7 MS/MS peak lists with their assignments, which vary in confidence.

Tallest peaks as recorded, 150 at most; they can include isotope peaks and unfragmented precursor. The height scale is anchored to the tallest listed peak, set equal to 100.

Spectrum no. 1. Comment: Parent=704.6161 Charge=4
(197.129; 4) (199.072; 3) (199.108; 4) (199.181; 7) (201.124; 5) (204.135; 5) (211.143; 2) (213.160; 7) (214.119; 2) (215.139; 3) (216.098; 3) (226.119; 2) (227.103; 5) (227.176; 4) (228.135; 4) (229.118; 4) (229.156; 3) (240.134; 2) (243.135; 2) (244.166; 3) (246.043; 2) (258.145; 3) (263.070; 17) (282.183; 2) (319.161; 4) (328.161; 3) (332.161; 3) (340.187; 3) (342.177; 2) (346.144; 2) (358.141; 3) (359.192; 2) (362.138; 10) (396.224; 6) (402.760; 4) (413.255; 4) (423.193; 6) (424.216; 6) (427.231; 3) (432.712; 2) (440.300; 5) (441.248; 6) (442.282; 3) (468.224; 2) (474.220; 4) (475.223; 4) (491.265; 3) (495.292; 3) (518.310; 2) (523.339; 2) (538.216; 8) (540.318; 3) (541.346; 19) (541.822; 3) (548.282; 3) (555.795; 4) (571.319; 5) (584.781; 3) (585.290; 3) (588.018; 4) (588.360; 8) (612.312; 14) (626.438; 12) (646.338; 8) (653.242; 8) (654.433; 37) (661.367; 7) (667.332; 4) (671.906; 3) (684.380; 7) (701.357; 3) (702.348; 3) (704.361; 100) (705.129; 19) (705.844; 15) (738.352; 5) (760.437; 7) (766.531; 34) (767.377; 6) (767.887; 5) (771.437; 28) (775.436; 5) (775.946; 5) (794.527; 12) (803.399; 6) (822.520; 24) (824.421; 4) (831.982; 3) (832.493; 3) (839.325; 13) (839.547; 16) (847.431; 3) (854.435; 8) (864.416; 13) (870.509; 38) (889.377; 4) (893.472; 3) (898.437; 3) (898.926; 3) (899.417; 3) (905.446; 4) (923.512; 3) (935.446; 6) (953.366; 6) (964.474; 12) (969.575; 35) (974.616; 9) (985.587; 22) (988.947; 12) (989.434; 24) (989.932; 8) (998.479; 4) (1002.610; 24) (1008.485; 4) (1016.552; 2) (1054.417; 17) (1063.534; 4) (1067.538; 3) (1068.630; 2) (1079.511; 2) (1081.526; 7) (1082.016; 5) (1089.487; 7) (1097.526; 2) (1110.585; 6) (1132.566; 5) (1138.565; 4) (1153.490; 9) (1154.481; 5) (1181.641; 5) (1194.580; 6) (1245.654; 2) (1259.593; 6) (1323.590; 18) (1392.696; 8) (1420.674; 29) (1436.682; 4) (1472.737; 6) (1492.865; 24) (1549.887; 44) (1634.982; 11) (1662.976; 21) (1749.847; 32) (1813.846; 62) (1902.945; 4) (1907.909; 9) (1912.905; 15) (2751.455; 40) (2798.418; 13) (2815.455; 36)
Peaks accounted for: y3 +M[Oxidation]EK (423.193); y4 +D (538.216); y5 +D (653.242); y6 +W (839.325); y7 +N (953.366); y8 +T (1054.417); y15 (1813.846); y16²⁺ +Y (988.947); y17²⁺ +K[Carbamidomethyl] (1081.526); b4 (440.300); b5 +T (541.346); b6 +L (654.433); b7 +K[Carbamidomethyl] (839.547); b8 +Y (1002.610); b15³⁺ (588.018); b21³⁺ (847.431); y2-H2O (258.145); y3-CH4SO (359.192); y4-CH4SO (474.220); y15-CH4SO (1749.847); y15-NH3²⁺ (898.926); y16-CH4SO (1912.905); b5-H2O (523.339); b7-NH3 (822.520); b8-NH3 (985.587); b9-NH3²⁺ (541.822); a6 (626.438); a8 (974.616); prec (2815.455); internal-PIE (340.187)
Peptide: RGILTLK[Carbamidomethyl]YPIEHGIITNWDDM[Oxidation]EK
Reliability: highly likely
Lower-ranked matches: none close
Theoretical neutral mass: 2814.4375 Da; Intensity explained: 30%; Stretches of unproven order: R1-L4, P9-I15, E22-K23

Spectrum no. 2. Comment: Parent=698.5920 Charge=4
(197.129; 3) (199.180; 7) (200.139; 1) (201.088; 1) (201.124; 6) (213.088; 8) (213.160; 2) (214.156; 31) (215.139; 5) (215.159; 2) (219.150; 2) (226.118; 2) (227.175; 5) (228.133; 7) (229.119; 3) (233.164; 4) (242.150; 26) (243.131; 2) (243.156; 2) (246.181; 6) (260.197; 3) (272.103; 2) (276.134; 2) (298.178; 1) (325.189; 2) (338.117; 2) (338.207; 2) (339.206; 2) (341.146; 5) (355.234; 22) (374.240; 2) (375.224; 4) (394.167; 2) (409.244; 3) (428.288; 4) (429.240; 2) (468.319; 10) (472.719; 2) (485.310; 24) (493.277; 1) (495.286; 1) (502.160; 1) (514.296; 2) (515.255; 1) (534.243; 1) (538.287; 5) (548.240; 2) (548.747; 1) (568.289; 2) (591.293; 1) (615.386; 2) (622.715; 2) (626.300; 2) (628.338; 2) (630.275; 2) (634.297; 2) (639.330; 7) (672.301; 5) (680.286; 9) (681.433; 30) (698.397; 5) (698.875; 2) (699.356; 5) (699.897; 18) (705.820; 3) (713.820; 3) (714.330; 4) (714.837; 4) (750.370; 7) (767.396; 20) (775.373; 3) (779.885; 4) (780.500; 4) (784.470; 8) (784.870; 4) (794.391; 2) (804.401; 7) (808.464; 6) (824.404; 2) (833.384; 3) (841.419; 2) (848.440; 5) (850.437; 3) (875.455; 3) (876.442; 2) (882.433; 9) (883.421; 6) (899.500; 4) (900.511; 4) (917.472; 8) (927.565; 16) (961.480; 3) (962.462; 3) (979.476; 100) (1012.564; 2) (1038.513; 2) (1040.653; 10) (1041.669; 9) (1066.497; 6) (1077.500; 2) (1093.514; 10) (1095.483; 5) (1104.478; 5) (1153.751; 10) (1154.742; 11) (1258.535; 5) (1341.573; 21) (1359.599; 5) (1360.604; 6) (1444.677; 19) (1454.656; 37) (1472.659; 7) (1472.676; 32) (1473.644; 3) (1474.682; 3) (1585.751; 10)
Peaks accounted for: y2 +VK (246.181); y3 +E (375.224); y4 +Y (538.287); y5 +T (639.330); y6 +Q (767.396); y7 +D (882.433); y8 +P (979.476); y9 +N (1093.514); b2 +C[Pyro-carbamidomethyl]K (272.103); b4 +DD (502.160); b9 (1095.483); b9²⁺ (548.240); b10 +Y (1258.535); b11 +T (1359.599); b11²⁺ (680.286); b12 +L (1472.676); b13 +I (1585.751); y6-NH3 (750.370); y8-H2O (961.480); y8-NH3 (962.462); b11-H2O (1341.573); b12-H2O (1454.656); b13-NH3²⁺ (784.870); b14-NH3²⁺ (841.419); a12 (1444.677); internal-LT-H2O (197.129); internal-LI-CO (199.180); internal-LN-CO (200.139); internal-EV-CO (201.124); internal-PD (213.088); internal-LT (215.139); internal-LI (227.175); internal-LN (228.133); internal-EV (229.119); internal-LNP (325.189); internal-PDQ (341.146); b11 13C (1360.604)
Peptide: C[Pyro-carbamidomethyl]KDDELTHLYTLILNPDQTYEVK
Reliability: more likely than not
Lower-ranked matches: none close

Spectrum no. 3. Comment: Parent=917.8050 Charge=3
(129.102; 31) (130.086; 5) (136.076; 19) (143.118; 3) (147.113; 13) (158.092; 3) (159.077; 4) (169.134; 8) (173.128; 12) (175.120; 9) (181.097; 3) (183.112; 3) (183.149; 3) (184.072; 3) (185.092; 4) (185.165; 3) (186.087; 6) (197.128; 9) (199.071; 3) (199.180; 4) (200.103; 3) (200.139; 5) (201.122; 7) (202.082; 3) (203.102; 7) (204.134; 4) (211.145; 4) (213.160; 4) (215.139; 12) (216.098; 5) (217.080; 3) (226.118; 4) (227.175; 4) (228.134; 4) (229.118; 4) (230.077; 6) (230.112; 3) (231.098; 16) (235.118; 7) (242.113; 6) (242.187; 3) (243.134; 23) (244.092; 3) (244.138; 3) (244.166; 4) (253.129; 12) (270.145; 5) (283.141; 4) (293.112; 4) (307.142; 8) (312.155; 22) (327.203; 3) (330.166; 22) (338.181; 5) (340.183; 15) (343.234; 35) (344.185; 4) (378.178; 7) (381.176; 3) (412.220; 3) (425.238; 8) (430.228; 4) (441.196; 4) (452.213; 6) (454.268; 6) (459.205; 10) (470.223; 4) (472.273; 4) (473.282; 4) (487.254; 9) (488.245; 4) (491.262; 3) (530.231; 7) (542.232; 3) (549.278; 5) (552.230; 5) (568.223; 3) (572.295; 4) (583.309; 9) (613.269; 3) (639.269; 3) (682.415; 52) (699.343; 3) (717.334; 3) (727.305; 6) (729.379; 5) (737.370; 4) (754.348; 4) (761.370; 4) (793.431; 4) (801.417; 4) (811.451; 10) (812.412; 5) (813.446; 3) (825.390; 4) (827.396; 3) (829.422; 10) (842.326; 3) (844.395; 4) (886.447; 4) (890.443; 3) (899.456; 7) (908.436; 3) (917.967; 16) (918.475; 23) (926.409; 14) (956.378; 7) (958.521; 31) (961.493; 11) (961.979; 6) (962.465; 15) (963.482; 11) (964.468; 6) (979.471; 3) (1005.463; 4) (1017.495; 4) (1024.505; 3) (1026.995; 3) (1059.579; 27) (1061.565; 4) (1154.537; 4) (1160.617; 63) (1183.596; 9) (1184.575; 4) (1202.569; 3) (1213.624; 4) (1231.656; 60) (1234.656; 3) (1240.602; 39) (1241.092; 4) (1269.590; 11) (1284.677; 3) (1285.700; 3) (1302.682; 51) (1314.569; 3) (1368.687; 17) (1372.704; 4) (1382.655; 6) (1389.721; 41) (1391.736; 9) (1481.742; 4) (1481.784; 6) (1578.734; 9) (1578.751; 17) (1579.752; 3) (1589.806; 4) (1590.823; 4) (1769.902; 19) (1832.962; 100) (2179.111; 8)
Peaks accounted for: y1 +K (147.113); y2 +G (204.134); y4 +PE (430.228); y5 +G (487.254); y7 +IE (729.379); y8 +D (844.395); y11 +PEL (1183.596); y12 +G (1240.602); y13 +K (1368.687); y14 +I (1481.784); y18²⁺ (961.493); y20 +KE (2179.111); b2 +TE (231.098); b3 +I (344.185); b4 +D (459.205); b5 +I (572.295); b7 +KE (829.422); y1-H2O (129.102); y1-NH3 (130.086); y4-H2O (412.220); y5-NH3 (470.223); y19-NH3²⁺ (1017.495); b4-H2O (441.196); b7-NH3 (812.412); a2 (203.102)
Peptide: TEIDIKEPDLDIKGPELDIEGPEGK via the M+1 peak
Reliability: almost certain
Lower-ranked matches: none close
Theoretical neutral mass: 2749.3909 Da; Intensity explained: 17%; Stretches of unproven order: T1-E2, K6-E7, P8-D11, P15-L17, I19-E20, P22-E23

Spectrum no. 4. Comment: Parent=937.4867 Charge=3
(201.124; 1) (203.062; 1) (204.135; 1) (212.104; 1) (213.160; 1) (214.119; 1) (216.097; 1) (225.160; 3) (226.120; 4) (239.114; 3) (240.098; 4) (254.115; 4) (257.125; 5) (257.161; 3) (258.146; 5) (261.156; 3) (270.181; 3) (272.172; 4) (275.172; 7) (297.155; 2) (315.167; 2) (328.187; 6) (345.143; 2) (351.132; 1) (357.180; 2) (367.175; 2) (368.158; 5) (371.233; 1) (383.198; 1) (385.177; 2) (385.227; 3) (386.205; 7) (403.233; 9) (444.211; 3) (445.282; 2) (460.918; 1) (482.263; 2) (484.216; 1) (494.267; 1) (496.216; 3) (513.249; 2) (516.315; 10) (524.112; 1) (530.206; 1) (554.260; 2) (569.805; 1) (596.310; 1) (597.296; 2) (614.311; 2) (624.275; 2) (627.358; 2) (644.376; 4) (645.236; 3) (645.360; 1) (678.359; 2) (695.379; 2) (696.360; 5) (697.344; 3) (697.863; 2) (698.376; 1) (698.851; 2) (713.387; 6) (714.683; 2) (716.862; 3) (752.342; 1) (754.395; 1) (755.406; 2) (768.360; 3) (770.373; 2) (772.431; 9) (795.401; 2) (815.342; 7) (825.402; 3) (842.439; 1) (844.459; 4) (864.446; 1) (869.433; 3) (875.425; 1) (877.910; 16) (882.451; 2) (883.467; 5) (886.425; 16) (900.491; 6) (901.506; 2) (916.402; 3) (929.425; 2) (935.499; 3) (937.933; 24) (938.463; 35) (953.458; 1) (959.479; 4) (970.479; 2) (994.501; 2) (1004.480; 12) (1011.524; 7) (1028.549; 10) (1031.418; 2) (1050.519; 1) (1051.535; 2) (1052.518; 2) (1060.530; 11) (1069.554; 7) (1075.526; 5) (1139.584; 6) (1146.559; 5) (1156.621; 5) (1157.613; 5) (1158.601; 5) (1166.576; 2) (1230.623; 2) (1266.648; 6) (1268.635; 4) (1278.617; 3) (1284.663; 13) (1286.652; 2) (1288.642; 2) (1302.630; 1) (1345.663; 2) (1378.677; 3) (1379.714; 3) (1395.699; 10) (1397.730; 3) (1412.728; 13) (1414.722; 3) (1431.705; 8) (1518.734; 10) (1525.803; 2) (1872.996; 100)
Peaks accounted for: y2 +QK (275.172); y3 +Q (403.233); y4 +L (516.315); y5 +Q (644.376); y6 +Q (772.431); y7 +Q (900.491); y8 +Q (1028.549); y11 +QQQ (1412.728); b3 +GIV (270.181); b4 +T (371.233); b6 +EN (614.311); b7 +V (713.387); b9 +EQ (970.479); b10 +V (1069.554); b13 +NTI (1397.730); b14 +Q (1525.803); y2-H2O (257.161); y2-NH3 (258.146); y3-NH3 (386.205); y6-NH3 (755.406); y7-NH3 (883.467); y8-NH3 (1011.524); y9-NH3 (1139.584); y11-NH3 (1395.699); b5-H2O (482.263); b6-H2O (596.310); b7-H2O (695.379); b7-NH3 (696.360); b8-NH3 (825.402); b9-NH3 (953.458); b10-H2O (1051.535); b10-NH3 (1052.518); b11-NH3 (1166.576); b12-H2O (1266.648); b13-H2O (1379.714); internal-VNT-H2O (297.155); internal-VNT (315.167); internal-TEN (345.143); internal-VEQ (357.180); internal-VTEN (444.211)
Peptide: GIVTENVEQVNTIQQQQQQQLQQK via the M+1 peak
Reliability: almost certain
Lower-ranked matches: none close
Theoretical neutral mass: 2808.4366 Da; Intensity explained: 29%; Stretches of unproven order: G1-V3, E5-N6, E8-Q9, N11-I13, Q23-K24

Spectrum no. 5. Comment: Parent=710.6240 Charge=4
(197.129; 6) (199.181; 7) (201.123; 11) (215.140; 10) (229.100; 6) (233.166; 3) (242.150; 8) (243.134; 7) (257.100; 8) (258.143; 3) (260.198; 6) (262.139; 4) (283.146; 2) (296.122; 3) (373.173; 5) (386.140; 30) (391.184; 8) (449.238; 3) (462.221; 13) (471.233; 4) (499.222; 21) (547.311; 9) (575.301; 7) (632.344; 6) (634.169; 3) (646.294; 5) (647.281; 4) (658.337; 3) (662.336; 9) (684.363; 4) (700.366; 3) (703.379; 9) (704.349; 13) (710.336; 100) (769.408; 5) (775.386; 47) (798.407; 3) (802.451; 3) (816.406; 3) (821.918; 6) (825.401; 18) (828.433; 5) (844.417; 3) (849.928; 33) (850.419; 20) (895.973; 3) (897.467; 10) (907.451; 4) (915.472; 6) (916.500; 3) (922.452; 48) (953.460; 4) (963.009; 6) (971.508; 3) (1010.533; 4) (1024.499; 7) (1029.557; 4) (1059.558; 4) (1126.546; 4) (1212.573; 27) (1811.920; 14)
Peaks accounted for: y2 +IK (260.198); y5 +ASE (547.311); y6 +D (662.336); y7 +Y (825.401); y8 +Q (953.460); y9 +A (1024.499); y11 +ST (1212.573); y15²⁺ (849.928); y16 +L (1811.920); y17²⁺ +I (963.009); b3 +GAL (242.150); b9 (816.406); b10 +V (915.472); b9-H2O (798.407); b10-H2O (897.467)
Peptide: GALSGSLETVILGLMK[Carbamidomethyl]STAQYDASEIK
Reliability: less likely
Lower-ranked matches: GALSGSLETVILGLM[Carbamidomethyl]KSTAQYDASEIK (less likely)
The doubt is over which residue is modified.

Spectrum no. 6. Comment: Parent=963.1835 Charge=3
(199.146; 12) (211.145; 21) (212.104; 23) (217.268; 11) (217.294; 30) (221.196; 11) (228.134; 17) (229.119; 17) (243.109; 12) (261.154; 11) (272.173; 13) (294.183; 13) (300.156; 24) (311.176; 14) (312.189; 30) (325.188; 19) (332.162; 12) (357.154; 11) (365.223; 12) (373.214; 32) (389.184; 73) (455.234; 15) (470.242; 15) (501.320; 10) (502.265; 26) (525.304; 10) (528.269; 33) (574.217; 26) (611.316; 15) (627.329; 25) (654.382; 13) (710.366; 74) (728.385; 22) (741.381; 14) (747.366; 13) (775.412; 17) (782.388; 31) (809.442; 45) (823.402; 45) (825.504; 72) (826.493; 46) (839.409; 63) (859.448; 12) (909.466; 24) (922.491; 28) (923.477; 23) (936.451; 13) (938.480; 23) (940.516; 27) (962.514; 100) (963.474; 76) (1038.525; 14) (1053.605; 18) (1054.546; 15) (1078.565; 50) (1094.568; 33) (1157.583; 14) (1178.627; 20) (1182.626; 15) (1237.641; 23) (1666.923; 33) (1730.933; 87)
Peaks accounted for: y2 +PR (272.173); y6 (782.388); y7 +G (839.409); y8 +V (938.480); y10 +GV (1094.568); y16 (1730.933); b2 +EV (229.119); b5 +VEA (528.269); b6 +V (627.329); b7 +T (728.385); y7-CH4SO (775.412); b7-H2O (710.366); b8-H2O (809.442); internal-VEA (300.156)
Peptide: EVVEAVTVVETPPMIVVGVVGYVM[Oxidation]TPR via the M+1 peak
Reliability: highly likely
Lower-ranked matches: none close
Theoretical neutral mass: 2885.5282 Da; Intensity explained: 30%; Stretches of unproven order: E1-V2, V3-A5, V8-T11, P12-V17, G18-V19, Y22-T25, P26-R27

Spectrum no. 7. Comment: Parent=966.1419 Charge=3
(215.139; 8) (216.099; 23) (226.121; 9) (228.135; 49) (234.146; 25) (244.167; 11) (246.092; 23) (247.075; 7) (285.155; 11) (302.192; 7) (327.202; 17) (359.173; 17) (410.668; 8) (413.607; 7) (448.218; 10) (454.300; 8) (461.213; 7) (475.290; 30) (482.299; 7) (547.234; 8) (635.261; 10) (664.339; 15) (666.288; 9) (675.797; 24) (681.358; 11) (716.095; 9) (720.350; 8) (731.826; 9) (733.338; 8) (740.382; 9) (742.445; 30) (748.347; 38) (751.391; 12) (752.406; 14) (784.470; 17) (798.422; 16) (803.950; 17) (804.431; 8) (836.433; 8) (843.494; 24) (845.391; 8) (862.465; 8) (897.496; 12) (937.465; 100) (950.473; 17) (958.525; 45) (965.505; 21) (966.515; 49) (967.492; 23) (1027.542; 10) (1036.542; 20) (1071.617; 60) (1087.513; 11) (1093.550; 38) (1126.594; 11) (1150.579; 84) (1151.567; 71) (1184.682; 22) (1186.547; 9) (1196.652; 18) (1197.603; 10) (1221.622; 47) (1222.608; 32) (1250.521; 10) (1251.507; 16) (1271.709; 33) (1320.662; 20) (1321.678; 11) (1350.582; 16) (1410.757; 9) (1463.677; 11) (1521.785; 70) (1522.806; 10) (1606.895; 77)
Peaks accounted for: y2 +SK (234.146); y5 +AGI (475.290); y7 +FE (751.391); y9 +GE (937.465); y10 +V (1036.542); y11 +G (1093.550); y12 +G (1150.579); y13 +A (1221.622); y14 +V (1320.662); b2 +NM (246.092); b3 +I (359.173); b12 (1251.507); b13 +V (1350.582); b14 +L (1463.677); internal-VAG (228.135); internal-VAGG (285.155)
Peptide: NMITGTSQ[Deamidated]ADC[Carbamidomethyl]AVLIVAGGVGEFEAGISK
Reliability: more likely than not
Lower-ranked matches: N[Deamidated]MITGTSQADC[Carbamidomethyl]AVLIVAGGVGEFEAGISK (less likely)
The doubt is over which residue is modified.

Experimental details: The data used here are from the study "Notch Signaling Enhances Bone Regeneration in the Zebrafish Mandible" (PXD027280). The sample was taken from Danio rerio. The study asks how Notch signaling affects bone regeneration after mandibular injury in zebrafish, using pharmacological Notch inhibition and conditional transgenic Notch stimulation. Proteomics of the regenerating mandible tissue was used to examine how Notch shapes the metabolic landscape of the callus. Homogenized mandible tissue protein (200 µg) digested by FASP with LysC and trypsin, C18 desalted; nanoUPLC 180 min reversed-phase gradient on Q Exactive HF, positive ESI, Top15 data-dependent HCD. enzyme=trypsin. The instrument was Q Exactive HF. Charge deconvolution was applied to those fragments whose charge was readable.